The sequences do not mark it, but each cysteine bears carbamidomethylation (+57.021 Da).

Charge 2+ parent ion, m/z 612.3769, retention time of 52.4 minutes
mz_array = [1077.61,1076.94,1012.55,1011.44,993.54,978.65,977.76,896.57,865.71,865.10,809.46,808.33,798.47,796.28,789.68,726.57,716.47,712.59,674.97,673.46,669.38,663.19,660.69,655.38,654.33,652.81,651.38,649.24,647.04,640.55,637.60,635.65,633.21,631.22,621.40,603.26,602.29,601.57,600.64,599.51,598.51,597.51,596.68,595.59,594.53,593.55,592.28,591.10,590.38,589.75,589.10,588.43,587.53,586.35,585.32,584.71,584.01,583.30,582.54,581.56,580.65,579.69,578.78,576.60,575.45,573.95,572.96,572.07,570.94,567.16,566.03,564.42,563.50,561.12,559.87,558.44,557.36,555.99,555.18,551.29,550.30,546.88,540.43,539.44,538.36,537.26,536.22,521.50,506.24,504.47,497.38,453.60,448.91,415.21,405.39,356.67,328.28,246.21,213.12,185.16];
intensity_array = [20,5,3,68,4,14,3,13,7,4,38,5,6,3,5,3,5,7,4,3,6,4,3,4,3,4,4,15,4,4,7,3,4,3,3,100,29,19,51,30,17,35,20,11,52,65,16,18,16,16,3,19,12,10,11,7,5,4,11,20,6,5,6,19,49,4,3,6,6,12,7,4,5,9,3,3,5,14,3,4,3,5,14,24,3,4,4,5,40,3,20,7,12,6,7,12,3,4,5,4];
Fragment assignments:
a2 185.16
b2 213.12
y6++ 356.67
b4 415.21
y8++ 448.91
y9-H2O++ 497.38
y9++ 506.24
y10++ 555.99
y5 575.45
y5 isotope 576.60
prec-H2O++ 603.26
b6-H2O 631.22
b6 649.24
y7 809.46
y8 896.57
y9-H2O 993.54
y9 1011.44
y9 isotope 1012.55
Proposed peptide: IVDSPHPLIVK[Label:13C(6)]
Est. probability: 99%
Mods: a heavy SILAC label on K11; Chemical formula: C51[13C]6H96N14O15; Mass error: +0.9 ppm; Observed mass: 1222.739 Da

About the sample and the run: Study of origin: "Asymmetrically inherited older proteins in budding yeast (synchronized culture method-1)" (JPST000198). The sample under study is from Saccharomyces cerevisiae. Sample conditions: material: daughter cells; treatment: alpha-factor synchronization; time: one cell cycle after G1 release; fraction: fraction 16. For digestion, trypsin was used. What were the spectra measured on? LTQ Orbitrap. Low-resolution MS/MS; allow 0.5 m/z on fragment masses.